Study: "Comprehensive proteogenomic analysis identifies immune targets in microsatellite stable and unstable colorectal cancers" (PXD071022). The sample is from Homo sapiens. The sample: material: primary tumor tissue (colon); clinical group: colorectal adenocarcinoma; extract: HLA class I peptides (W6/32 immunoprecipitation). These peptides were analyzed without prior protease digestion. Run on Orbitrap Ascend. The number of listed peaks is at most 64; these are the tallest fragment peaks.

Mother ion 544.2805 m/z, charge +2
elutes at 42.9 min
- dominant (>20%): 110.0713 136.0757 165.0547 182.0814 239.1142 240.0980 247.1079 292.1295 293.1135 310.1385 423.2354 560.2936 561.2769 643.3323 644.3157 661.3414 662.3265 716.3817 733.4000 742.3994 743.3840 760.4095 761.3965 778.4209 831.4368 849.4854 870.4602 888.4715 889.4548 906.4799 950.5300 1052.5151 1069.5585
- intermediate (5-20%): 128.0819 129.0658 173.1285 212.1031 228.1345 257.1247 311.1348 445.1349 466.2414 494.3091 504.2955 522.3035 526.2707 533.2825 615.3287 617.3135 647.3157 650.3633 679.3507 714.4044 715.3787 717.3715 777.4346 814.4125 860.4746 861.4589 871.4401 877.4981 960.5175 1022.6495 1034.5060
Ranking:
  QQALHTVQY - high
Chemical formula: C48H74N14O15
Mass error: +0.6 ppm
Bonds covered: 5 of 8
Observed mass: 1086.546 Da
Ions assigned: 110.0713 = immonium H | 136.0757 = immonium Y | 182.0814 = y(1) | 228.1345 = internal VQ | 239.1142 = b(2)-18 | 240.0980 = b(2)-17 | 257.1247 = b(2) | 292.1295 = y(2)-18 | 293.1135 = y(2)-17 | 310.1385 = y(2) | 311.1348 = b(3)-17 | 423.2354 = b(4)-18 | 466.2414 = internal HTVQ | 560.2936 = b(5)-18 | 561.2769 = b(5)-17 | 647.3157 = y(5) | 661.3414 = b(6)-18 | 662.3265 = b(6)-17 | 679.3507 = b(6) | 761.3965 = b(7)-17 | 778.4209 = b(7) | 814.4125 = y(7)-17 | 831.4368 = y(7) | 888.4715 = b(8)-18 | 889.4548 = b(8)-17 | 906.4799 = b(8)